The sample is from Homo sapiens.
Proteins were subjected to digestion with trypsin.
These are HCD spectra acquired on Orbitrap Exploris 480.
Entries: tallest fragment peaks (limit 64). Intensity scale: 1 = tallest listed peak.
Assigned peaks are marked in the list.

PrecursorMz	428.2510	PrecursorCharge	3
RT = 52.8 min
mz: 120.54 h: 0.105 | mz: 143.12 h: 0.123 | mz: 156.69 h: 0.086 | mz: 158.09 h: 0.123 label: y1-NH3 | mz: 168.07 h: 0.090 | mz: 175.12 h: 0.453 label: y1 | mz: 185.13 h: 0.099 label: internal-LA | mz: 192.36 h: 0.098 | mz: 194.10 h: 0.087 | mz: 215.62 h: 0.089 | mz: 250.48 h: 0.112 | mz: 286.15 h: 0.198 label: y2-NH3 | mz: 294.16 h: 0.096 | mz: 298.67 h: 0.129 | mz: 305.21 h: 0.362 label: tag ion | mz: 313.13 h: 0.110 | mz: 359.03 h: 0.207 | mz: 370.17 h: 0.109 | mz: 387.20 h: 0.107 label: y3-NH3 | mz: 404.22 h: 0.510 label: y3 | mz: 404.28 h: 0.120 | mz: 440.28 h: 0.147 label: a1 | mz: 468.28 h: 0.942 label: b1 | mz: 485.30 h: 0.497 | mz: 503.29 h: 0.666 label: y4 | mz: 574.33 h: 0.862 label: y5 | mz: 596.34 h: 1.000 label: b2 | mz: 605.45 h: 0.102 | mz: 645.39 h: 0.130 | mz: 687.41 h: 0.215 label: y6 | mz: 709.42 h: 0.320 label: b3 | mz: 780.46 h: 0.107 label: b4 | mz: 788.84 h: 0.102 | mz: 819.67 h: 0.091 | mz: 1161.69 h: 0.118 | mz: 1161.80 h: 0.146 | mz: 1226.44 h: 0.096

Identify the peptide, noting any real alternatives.
[TMTpro]-YQLAVTQR
Certainty: high, 99%

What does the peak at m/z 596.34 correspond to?
It is b2 at m/z 596.34: the first 2 residues (YQ), charge 1+.

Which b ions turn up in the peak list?
b1, b2, b3 and b4.